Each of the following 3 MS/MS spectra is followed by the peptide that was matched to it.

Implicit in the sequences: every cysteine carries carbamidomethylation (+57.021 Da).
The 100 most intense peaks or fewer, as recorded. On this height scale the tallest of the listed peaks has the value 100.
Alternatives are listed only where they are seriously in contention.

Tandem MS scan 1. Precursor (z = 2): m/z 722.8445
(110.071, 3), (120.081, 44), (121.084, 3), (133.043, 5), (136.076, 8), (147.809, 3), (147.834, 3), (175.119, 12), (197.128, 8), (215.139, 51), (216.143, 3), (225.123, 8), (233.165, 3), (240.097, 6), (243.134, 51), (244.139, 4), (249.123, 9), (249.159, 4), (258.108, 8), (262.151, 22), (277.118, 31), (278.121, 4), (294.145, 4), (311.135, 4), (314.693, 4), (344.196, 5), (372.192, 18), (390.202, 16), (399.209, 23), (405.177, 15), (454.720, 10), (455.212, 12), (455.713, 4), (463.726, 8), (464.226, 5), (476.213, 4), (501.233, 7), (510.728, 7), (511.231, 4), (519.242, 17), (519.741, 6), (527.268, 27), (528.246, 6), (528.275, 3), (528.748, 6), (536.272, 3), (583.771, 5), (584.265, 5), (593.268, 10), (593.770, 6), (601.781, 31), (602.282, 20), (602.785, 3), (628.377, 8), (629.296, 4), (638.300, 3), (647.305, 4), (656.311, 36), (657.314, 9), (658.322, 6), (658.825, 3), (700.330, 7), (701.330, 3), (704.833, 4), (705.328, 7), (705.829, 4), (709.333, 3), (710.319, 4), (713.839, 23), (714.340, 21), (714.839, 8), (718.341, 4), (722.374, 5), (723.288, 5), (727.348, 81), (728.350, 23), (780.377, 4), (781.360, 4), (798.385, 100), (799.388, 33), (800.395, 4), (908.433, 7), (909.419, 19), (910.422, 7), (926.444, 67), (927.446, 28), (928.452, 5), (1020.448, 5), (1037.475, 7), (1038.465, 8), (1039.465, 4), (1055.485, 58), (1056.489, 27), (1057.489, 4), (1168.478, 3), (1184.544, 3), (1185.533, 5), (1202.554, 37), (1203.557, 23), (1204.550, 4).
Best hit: ELFEQAAEQHSR (confident, 99%)
Modifications: none; Formula: C61H93N19O22; Calculated monoisotopic mass: 1443.6743 Da; Neutral mass: 1443.674 Da
Assigned peaks: y(7) 798.385, y(6) 727.348, y(8) 926.444, y(9) 1055.485, a(2) 215.139, b(2) 243.134, Imm-F 120.081, y(10) 1202.554, y(5) 656.311, y(7) iso1 799.388, int FE 277.118, y(10)^2+ 601.781, y(8) iso1 927.446, y(4) 527.268, y(9) iso1 1056.489, y(6) iso1 728.350, y(3) 399.209, y(10) iso1 1203.557, precursor-H2O^2+ 713.839, y(2) 262.151, precursor-H2O^2+ iso1 714.340, y(10)^2+ iso1 602.282, y(8)-NH3 909.419, b(3)-H2O 372.192, b(4) 519.242, b(3) 390.202, int FEQ 405.177, y(8)-NH3^2+ 455.212, y(1) 175.119, y(8)-H2O^2+ 454.720, y(10)-NH3^2+ 593.268, y(5) iso1 657.314, int FE-CO 249.123, precursor-H2O^2+ iso2 714.839, b(2)-H2O 225.123, y(9)-NH3 1038.465, int EQ 258.108, y(8)^2+ 463.726, y(8)-NH3 iso1 910.422, b(6)-H2O 700.330, y(9)-H2O 1037.475, b(4)-H2O 501.233, y(8)-H2O 908.433, y(10)-NH3^2+ iso1 593.770, y(9)^2+ 528.246, y(5) iso2 658.322, int EQ-H2O 240.097, y(9)^2+ iso1 528.748, y(10)-NH3 1185.533, y(8)^2+ iso1 464.226, y(8) iso2 928.452, y(7) iso2 800.395, y(9) iso2 1057.489, y(10) iso2 1204.550, y(7)-NH3 781.360, y(8)-NH3^2+ iso1 455.713, b(6) 718.341, int FE iso1 278.121, b(5)-H2O 629.296, y(2)-H2O 244.139, b(5) 647.305, int FEQA 476.213, y(6)-NH3 710.319, y(7)-H2O 780.377, y(9)-NH3 iso1 1039.465, y(6)-H2O 709.333, a(2) iso1 216.143, y(4) iso1 528.275, Imm-H 110.071, Imm-F iso1 121.084, y(5)-H2O 638.300, y(10)-H2O 1184.544, y(10)^2+ iso2 602.785, b(6)-H2O iso1 701.330

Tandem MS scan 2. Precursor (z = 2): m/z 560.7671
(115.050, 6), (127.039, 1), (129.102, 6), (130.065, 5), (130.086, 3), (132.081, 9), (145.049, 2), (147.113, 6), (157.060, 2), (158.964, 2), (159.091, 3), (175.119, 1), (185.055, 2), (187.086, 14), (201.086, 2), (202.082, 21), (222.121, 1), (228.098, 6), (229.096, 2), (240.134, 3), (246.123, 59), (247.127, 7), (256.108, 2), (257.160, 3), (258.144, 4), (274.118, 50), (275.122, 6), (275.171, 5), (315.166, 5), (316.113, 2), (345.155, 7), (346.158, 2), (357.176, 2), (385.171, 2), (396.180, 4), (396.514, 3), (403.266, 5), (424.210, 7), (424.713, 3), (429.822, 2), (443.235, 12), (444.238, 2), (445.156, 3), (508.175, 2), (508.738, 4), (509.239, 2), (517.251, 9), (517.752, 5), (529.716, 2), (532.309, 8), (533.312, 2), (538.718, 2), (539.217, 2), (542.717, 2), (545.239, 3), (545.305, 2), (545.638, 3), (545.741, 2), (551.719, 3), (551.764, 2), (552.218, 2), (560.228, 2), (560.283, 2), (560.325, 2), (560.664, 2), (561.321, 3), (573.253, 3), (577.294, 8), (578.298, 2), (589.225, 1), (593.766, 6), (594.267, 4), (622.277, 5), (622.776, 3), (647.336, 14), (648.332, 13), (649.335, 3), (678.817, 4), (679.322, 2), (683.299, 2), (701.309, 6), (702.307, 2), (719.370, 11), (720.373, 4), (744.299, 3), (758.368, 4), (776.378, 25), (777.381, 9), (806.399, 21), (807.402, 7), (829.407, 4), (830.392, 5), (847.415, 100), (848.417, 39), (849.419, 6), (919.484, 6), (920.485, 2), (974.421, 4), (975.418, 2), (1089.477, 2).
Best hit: SWAEDEKQK (confident, 99%)
Modifications: none; Formula: C48H73N13O18; Calculated monoisotopic mass: 1119.5197 Da; Neutral mass: 1119.520 Da
Assigned peaks: y(7) 847.415, a(2) 246.123, b(2) 274.118, y(7) iso1 848.417, y(6) 776.378, y(5) 647.336, y(6) iso1 777.381, y(8)^2+ 517.251, y(4) 532.309, y(7)^2+ 424.210, a(2) iso1 247.127, b(3) 345.155, y(1)-H2O 129.102, y(7) iso2 849.419, b(2) iso1 275.122, y(1) 147.113, y(2) 275.171, y(3) 403.266, y(7)-NH3 830.392, y(8)^2+ iso1 517.752, y(5)-H2O^2+ 315.166, y(2)-NH3 258.144, y(8)-NH3^2+ 508.738, b(8) 974.421, y(7)-H2O 829.407, y(6)-H2O 758.368, int AEDE 445.156, Imm-W 159.091, y(1)-NH3 130.086, y(2)-H2O 257.160, y(7)^2+ iso1 424.713, precursor-H2O^2+ 551.764, b(8) iso1 975.418, y(8)-NH3^2+ iso1 509.239, b(3) iso1 346.158, b(2)-H2O 256.108, y(4) iso1 533.312, int AED 316.113, int AE 201.086, b(5) 589.225

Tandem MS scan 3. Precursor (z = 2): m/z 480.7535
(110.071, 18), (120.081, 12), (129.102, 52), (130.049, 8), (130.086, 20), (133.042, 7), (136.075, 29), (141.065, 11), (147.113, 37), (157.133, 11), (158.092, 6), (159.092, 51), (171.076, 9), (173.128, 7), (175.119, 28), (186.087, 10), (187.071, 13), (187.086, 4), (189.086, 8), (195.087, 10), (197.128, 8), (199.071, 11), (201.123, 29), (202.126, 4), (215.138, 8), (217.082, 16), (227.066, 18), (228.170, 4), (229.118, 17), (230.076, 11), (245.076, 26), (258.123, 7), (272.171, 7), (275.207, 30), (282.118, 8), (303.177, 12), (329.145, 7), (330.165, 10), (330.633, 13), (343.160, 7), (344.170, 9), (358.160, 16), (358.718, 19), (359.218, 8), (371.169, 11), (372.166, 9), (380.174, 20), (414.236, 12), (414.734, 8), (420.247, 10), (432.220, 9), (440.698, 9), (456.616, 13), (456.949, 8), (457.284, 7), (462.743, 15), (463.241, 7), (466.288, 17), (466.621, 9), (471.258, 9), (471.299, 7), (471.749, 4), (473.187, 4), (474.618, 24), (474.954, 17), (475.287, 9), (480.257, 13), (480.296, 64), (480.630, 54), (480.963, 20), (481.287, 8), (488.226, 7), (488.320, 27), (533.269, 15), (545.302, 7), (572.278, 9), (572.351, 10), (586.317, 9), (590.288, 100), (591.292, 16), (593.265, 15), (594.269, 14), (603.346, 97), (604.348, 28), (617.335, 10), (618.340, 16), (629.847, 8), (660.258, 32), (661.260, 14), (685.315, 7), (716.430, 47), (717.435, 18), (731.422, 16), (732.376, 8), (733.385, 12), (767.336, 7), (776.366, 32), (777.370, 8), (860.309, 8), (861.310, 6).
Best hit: DLEDSLLR (fairly confident, 85%) or another sequence or form (doubtful, 15%)
Modifications: none; Formula: C40H69N11O16; Calculated monoisotopic mass: 959.4924 Da; Neutral mass: 959.492 Da
Assigned peaks: y(5) 603.346, a(2) 201.123, y(1) 175.119, y(5) iso1 604.348, y(4) 488.320, b(2) 229.118, b(3) 358.160, y(7)-H2O^2+ 414.236, a(3) 330.165, y(5)-NH3 586.317, y(7)-H2O^2+ iso1 414.734, y(1)-NH3 158.092, b(4) 473.187, a(2) iso1 202.126, precursor-H2O^2+ 471.749

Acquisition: This one is from Homo sapiens. Digested with trypsin. Acquisition instrument: Orbitrap Fusion Lumos.